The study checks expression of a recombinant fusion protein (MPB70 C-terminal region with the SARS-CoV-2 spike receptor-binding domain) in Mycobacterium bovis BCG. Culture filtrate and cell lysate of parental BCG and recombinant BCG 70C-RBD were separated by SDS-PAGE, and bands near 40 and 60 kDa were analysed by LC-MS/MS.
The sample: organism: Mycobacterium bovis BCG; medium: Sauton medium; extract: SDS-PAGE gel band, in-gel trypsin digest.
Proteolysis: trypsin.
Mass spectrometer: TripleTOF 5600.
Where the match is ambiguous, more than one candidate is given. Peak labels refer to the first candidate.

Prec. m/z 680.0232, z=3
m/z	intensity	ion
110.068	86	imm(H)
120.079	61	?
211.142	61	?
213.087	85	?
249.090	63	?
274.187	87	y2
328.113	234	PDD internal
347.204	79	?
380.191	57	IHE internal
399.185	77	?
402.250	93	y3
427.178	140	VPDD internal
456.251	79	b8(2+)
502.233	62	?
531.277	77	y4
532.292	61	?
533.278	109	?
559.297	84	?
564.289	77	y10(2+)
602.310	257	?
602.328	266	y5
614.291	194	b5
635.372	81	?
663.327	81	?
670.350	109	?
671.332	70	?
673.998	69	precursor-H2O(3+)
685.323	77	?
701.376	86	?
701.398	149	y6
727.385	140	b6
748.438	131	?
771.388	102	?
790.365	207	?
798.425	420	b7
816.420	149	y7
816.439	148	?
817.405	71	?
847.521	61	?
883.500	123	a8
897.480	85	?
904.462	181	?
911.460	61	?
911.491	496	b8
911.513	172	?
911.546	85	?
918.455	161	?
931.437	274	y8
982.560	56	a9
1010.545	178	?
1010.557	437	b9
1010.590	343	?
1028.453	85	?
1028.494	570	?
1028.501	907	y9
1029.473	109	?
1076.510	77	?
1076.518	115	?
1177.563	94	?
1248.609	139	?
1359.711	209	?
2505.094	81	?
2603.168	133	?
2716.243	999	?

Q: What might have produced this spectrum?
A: YAIHELALVPDDVAEQVR
How sure: 0.99

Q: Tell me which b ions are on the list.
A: b5, b6, b7, b8 and b9.